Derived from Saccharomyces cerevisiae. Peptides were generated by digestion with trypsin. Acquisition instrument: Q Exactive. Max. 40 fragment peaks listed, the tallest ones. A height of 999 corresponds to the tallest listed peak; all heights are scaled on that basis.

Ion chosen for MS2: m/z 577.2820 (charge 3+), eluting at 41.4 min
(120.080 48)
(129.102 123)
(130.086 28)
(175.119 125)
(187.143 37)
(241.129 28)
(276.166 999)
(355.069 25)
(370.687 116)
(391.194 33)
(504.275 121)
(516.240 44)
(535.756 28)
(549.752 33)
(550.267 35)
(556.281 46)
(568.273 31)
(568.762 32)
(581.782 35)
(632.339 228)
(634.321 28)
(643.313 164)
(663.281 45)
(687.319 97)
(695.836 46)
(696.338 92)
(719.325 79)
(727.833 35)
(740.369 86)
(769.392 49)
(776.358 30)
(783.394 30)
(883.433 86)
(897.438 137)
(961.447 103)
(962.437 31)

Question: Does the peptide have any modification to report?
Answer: Yes, specifically oxidation on M5.

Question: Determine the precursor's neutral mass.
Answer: First m/z − 1.00728, then × 3: 1728.824 Da.

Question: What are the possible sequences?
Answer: TREEM[Oxidation]LANHQLDTR
Match confidence: secure, 99%
Not ruled out: none in contention

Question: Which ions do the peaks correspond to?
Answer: y1+ (175.119) | b2-NH3+ (241.129) | y2+ (276.166) | y3+ (391.194) | y4+ (504.275) | b4+ (516.240) | b9++ (549.752) | y5+ (632.339) | b5+ (663.281) | b12-NH3++ (719.325) | b12++ (727.833) | y6+ (769.392) | b6+ (776.358) | b7-CH4SO+ (783.394) | y7+ (883.433) | b8-CH4SO+ (897.438) | b8+ (961.447)

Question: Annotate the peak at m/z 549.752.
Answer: m/z 549.752: b9++, the first 9 residues (TREEMLANH), charge 2+.